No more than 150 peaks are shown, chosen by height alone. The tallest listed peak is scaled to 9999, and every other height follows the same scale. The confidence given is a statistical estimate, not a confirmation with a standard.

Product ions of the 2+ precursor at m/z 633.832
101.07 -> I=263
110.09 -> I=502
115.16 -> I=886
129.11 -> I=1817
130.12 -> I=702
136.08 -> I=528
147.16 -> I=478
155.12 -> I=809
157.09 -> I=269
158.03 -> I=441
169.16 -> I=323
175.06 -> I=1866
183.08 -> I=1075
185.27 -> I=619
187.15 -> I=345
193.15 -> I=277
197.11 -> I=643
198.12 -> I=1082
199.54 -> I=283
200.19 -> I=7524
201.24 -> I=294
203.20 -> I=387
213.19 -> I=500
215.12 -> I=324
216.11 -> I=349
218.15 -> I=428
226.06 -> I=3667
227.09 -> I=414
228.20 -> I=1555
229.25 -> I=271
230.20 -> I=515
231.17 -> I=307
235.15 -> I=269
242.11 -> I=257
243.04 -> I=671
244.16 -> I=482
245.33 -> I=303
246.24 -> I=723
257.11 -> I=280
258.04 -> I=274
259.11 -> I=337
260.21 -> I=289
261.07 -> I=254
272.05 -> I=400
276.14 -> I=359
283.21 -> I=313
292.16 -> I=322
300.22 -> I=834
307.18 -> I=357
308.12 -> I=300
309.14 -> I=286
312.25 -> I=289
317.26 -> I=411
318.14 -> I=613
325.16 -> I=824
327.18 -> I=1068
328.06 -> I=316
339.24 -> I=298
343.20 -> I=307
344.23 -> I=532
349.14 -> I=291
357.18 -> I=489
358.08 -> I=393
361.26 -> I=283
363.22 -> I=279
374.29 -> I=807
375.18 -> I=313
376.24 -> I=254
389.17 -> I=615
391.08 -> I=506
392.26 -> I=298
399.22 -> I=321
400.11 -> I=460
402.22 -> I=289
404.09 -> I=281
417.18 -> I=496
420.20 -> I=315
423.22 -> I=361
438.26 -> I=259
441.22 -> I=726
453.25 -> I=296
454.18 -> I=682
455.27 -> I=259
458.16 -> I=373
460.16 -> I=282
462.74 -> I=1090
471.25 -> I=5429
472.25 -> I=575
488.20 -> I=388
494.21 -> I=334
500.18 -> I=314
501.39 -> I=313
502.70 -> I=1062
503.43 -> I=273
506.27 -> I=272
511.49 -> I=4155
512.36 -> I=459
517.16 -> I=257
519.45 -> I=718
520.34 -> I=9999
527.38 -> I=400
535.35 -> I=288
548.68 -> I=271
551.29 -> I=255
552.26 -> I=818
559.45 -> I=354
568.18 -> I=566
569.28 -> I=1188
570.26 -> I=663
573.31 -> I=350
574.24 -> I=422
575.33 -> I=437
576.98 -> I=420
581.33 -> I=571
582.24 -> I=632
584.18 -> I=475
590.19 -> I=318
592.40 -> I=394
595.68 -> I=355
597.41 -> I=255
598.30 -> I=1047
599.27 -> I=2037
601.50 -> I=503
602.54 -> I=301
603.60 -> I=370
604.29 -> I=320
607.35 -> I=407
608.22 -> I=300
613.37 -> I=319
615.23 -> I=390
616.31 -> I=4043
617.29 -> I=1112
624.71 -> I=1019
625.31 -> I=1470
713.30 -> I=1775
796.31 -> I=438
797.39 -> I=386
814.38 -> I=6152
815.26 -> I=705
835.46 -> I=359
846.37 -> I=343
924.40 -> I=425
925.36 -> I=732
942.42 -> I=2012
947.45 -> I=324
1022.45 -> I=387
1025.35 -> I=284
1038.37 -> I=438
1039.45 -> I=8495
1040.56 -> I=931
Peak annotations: 157.09 y1-H2O, 158.03 y1-NH3, 175.06 y1, 200.19 a2, 228.20 b2, 300.22 y6^2, 307.18 b3-H2O, 325.16 b3, 374.29 y4, 454.18 y5-NH3, 455.27 y5-NH3 M+1, 462.74 y9-H2O^2, 471.25 y5, 472.25 y5 M+1, 520.34 y10^2, 599.27 y6, 624.71 prec-H2O^2, 713.30 y7, 814.38 y8, 815.26 y8 M+1, 924.40 y9-H2O, 942.42 y9, 1022.45 y10-NH3, 1039.45 y10, 1040.56 y10 M+1
Best match: NLPQTNQPGAAR [99%]
Mods: none; Molecular formula: C52H87N19O18; Share of listed intensity explained: 45%; Cleavages seen: 8 of 11; Order not shown by the fragments: N1-L2, G9-A11

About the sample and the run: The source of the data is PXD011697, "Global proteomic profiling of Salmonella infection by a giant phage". Origin (species): Salmonella phage SPN3US. Proteins were digested with trypsin. For these measurements the instrument was Orbitrap Fusion Lumos. Fragment masses are of low resolution, good to about 0.5 m/z.